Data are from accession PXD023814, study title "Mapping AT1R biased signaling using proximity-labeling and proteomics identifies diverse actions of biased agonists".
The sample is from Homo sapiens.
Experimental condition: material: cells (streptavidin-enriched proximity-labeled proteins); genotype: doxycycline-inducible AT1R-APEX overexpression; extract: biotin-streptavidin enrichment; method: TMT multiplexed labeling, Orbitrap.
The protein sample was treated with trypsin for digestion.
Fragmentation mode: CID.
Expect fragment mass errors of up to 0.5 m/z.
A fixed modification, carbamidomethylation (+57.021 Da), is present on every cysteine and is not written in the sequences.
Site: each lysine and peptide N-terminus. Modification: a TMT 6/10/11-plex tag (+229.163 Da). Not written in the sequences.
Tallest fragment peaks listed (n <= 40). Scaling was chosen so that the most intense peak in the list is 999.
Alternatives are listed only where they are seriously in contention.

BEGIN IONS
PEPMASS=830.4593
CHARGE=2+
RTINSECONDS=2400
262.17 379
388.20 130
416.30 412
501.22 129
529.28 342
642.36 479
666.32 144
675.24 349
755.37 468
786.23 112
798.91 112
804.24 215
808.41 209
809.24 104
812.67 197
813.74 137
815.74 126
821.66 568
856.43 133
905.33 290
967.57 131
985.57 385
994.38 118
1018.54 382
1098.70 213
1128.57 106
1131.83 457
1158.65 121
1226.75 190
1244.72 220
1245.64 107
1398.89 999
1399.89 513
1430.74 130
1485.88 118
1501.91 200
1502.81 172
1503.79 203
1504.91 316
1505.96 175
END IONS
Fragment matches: y2 = 262.17; a2 = 388.20; b2 = 416.30; a3 = 501.22; b3 = 529.28; b4 = 642.36; y6 = 675.24; b5 = 755.37; y7 = 804.24; p-H2O(2+) = 821.66; b6 = 856.43; y8 = 905.33; b7-H2O = 967.57; b7 = 985.57; y9 = 1018.54; b8 = 1098.70; y10 = 1131.83; b9 = 1226.75; y11 = 1244.72; y11 M+1 = 1245.64; b11 = 1398.89; b11 M+1 = 1399.89; b12 = 1485.88
Possible peptides:
  GEILLTELQGDSR (confidence 0.99)
Calculated monoisotopic mass: 1658.9042 Da
Precursor error: -0.1 ppm
Matched intensity: 74%
Source protein: Serine/threonine-protein kinase N2 (PKN2, Q16513)
Protein's organism: Homo sapiens
Observed mass: 1658.904 Da
Order taken from the database: G1-E2, G10-D11